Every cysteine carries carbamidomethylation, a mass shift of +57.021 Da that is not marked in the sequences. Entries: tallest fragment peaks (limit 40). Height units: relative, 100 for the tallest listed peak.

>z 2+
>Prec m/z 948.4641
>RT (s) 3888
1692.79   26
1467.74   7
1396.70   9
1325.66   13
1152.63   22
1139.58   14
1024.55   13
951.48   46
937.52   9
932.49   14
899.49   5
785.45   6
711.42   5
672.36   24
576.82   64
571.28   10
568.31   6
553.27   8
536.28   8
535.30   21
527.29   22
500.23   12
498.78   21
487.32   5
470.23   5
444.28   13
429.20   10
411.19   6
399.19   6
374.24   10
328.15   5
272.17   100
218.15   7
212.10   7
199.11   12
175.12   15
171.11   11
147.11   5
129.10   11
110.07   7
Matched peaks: Imm-H = 110.07; y1-H2O = 129.10; y1 = 147.11; a2 = 171.11; b2 = 199.11; y2 = 218.15; int PTE = 328.15; y4 = 374.24; int PTEA = 399.19; b4-H2O = 411.19; b4 = 429.20; int PTEAA = 470.23; y5 = 487.32; b5 = 500.23; b6-H2O = 553.27; b6 = 571.28; y7 = 711.42; y9 = 937.52; y10 = 1024.55; y11 = 1139.58; y12 = 1325.66; y13 = 1396.70; y14 = 1467.74
Possible peptides:
* TPTEAAWDSPESHIGVAK: 99%
Modifications: none
Calculated monoisotopic mass: 1894.9061 Da
Mass error: +4.0 ppm
Matched intensity: 32%
Backbone bonds with an ion: 12 of 17
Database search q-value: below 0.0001
Species: Candida albicans

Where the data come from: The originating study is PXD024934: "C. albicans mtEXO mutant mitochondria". The sample material stems from Candida albicans. Experimental condition: material: isolated mitochondria; extract: FASP trypsin digest. For digestion, trypsin was used. The peptide ions were fragmented by HCD; the mass spectrometer was LTQ Orbitrap Elite.